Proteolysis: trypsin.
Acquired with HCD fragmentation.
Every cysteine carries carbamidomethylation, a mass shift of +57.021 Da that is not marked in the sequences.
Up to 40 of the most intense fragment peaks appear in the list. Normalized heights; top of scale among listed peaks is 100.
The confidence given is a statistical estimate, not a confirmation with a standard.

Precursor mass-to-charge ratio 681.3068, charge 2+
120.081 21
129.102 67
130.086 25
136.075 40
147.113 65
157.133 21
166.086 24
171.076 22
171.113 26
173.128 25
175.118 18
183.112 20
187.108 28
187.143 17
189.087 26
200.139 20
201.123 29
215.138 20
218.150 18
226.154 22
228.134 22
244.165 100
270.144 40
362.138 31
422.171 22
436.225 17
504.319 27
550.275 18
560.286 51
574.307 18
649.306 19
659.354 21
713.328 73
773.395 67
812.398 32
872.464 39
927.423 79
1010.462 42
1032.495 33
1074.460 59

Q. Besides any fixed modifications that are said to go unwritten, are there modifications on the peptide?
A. Reportable modification: yes; oxidation on M4.

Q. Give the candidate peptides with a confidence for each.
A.
1) STVM[+15.9949]DVYNSMAK (0.99)

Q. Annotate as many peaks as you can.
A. 129.10 -> y1-H2O, 130.09 -> y1-NH3, 136.08 -> Imm-Y, 147.11 -> y1, 171.08 -> b2-H2O, 189.09 -> b2, 200.14 -> y2-H2O, 201.12 -> y2-NH3, 218.15 -> y2, 270.14 -> b3-H2O, 362.14 -> internal VM[+15.9949]D, 436.23 -> y4, 649.31 -> p-CH4SO(2+), 713.33 -> y6, 812.40 -> y7, 927.42 -> y8, 1010.46 -> y9-CH4SO, 1074.46 -> y9